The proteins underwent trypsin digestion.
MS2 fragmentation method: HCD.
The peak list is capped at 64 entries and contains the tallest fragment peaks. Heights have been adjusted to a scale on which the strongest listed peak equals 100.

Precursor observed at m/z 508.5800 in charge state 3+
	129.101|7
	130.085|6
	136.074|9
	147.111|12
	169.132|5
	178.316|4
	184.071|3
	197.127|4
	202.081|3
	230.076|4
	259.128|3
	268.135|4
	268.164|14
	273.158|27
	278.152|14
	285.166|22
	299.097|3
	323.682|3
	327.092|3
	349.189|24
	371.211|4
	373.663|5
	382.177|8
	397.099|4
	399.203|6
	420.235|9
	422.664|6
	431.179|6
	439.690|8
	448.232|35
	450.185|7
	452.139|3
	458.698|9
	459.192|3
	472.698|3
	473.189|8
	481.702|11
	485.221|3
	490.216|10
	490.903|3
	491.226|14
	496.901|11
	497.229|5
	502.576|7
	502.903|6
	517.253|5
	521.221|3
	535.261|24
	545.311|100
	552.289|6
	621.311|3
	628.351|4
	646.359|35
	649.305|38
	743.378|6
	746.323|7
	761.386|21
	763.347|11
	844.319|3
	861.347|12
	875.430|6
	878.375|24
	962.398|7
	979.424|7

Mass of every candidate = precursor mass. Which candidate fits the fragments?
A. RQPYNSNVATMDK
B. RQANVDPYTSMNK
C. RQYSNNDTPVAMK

The answer is C, RQYSNNDTPVAMK.

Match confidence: very high
Peak labels: 545.31 -> y5, 649.31 -> b5, 448.23 -> b3, 646.36 -> y6, 273.16 -> y5++, 535.26 -> b4, 878.38 -> b7, 349.19 -> y3, 285.17 -> b2, 761.39 -> y7, 268.16 -> internal PVA, 278.15 -> y2, 147.11 -> y1, 861.35 -> b7-NH3, 481.70 -> b8-NH3++, 763.35 -> b6, 490.22 -> b8++, 420.24 -> a3, 136.07 -> Imm-Y, 439.69 -> b7++, 382.18 -> b6++, 979.42 -> b8, 129.10 -> y1-H2O, 962.40 -> b8-NH3, 746.32 -> b6-NH3, 502.58 -> parent-H2O+++, 431.18 -> b7-NH3++, 875.43 -> y8, 399.20 -> internal PVAM, 743.38 -> y7-H2O, 502.90 -> parent-NH3+++, 130.09 -> y1-NH3, 517.25 -> b4-H2O, 169.13 -> internal PV-CO, 373.66 -> b6-NH3++, 197.13 -> internal PV, 268.14 -> b4++, 230.08 -> internal ND, 628.35 -> y6-H2O, 323.68 -> y6++, 621.31 -> a5, 184.07 -> internal SN-H2O, 259.13 -> b4-H2O++, 202.08 -> internal SN